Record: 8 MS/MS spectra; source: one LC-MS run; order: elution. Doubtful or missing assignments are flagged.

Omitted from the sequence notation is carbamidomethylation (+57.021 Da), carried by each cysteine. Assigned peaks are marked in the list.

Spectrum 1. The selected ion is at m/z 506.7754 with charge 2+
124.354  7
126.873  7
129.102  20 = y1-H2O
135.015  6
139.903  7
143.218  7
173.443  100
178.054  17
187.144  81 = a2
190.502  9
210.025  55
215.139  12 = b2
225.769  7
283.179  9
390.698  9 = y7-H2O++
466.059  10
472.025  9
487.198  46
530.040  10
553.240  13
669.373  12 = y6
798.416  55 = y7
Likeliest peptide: TLEANTHVK
Assignment confidence: 55%
Alternatives: none found

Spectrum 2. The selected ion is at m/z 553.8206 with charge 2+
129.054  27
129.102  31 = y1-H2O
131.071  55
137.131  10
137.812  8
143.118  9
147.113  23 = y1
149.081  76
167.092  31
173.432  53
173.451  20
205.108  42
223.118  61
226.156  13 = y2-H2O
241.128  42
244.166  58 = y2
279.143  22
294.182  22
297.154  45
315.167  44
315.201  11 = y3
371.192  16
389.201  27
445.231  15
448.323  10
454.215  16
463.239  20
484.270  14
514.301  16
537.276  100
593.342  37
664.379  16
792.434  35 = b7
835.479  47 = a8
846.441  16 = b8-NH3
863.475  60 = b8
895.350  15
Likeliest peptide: TATFKSRAPK
Assignment confidence: 40%
Alternatives: none found

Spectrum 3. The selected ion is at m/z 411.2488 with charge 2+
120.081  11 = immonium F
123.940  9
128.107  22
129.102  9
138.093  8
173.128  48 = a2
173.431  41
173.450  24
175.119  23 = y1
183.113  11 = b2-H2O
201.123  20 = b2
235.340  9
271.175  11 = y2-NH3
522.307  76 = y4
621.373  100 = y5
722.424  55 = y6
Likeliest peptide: VTVSFIR
Assignment confidence: 90%
Alternatives: none found
Precursor mass error: +2.9 ppm | Protein's organism: Mus musculus | Residues the ladder does not order: S4-I6

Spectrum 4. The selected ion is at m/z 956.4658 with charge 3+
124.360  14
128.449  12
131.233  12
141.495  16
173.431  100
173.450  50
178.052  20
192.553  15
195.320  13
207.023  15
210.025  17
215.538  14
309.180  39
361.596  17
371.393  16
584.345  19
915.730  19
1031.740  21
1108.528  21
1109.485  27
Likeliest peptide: unidentified

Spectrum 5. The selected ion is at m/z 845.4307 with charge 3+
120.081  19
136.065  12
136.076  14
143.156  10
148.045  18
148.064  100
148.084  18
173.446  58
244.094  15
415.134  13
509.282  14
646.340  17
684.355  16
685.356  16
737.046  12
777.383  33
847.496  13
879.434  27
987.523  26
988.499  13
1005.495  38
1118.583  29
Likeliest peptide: no confident match
Part of the spectrum fits: LTNENLDLMEQLEK, charge 2, m/z 845.42; its peaks: y5 646.34, b6 685.36, y6 777.38, y8 1005.50, y9 1118.58

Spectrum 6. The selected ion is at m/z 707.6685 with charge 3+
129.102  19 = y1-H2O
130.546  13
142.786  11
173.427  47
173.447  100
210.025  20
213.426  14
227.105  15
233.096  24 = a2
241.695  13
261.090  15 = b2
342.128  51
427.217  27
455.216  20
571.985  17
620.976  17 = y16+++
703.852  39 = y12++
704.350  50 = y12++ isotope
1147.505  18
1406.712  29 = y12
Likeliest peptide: MEPEDIPADDMKDFNIIK
Assignment confidence: 60%
Alternatives: none found

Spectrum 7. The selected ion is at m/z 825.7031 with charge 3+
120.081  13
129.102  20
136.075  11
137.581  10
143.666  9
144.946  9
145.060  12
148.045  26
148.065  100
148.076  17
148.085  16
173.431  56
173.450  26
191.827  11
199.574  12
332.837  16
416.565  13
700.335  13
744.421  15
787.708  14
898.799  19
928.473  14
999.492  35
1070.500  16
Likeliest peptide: no peptide assigned

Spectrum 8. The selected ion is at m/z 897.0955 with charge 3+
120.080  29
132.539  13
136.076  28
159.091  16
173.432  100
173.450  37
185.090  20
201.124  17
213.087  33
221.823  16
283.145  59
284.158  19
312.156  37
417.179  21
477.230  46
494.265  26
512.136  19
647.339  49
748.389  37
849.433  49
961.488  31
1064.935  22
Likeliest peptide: unknown

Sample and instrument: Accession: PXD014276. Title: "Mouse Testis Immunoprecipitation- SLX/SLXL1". This sample is of Mus musculus origin. Immunoprecipitation of SLX/SLXL1 from mouse testis lysate followed by mass spectrometry. Testes from wild type, Slx knockout, Slxl1 knockout and double knockout males were compared to identify interacting proteins. Testis lysate IP with SLX/SLXL1 antibody on protein A Dynabeads, on-bead trypsin digestion, C18 desalting, nano LC (C18 50 cm, 180 min gradient), Orbitrap Fusion, data-dependent CID. Recorded for this sample: material: testis lysate; treatment: SLX/SLXL1 antibody immunoprecipitation. The peptides come from proteins digested with trypsin. The data were collected using HCD fragmentation.